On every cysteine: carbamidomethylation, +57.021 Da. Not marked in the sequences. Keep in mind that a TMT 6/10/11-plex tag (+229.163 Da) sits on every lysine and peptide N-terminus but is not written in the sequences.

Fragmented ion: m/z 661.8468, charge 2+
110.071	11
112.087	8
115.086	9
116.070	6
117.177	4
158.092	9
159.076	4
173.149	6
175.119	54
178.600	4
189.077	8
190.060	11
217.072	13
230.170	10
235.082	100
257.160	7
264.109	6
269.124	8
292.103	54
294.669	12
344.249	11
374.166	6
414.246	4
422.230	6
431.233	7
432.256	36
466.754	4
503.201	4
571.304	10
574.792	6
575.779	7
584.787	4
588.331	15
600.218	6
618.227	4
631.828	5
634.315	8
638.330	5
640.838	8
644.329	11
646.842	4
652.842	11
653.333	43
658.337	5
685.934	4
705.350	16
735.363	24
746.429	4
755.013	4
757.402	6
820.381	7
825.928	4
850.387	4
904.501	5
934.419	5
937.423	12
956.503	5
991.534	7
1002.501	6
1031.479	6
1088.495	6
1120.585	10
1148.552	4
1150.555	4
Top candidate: RSDSVSASER
Estimated confidence: confident, 99%
Elemental formula: C49[13C]4H92N17[15N]O21
Theoretical neutral mass: 1321.6789 Da
Share of listed intensity explained: 34%
Cleavages seen: 6 of 9
Source protein: 17S U2 SnRNP complex component HTATSF1 (HTATSF1, O43719)
Location: 384-393
Species: Homo sapiens
Measured neutral mass: 1321.679 Da
Assigned peaks: {"175.119": "y1+", "653.333": "precursor-NH3++", "735.363": "y7+", "588.331": "b3+", "937.423": "y9+", "652.842": "precursor-H2O++", "230.170": "cleaved tag", "571.304": "b3-NH3+", "158.092": "y1-NH3+", "112.087": "imm. R-NH3", "431.233": "b6++", "374.166": "y3-NH3+", "757.402": "b5-NH3+", "574.792": "b9++", "1002.501": "b8-NH3+", "422.230": "b6-H2O++", "658.337": "b4-NH3+", "850.387": "y8+", "466.754": "b7++"}

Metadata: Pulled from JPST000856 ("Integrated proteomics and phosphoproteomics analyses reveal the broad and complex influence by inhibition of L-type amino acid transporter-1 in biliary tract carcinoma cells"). Sample source (organism): Homo sapiens. Recorded for this sample: strain: HuCCT1; material: biliary tract cancer cells; extract: whole proteome. Proteolytic enzyme: trypsin. The data come from Q Exactive.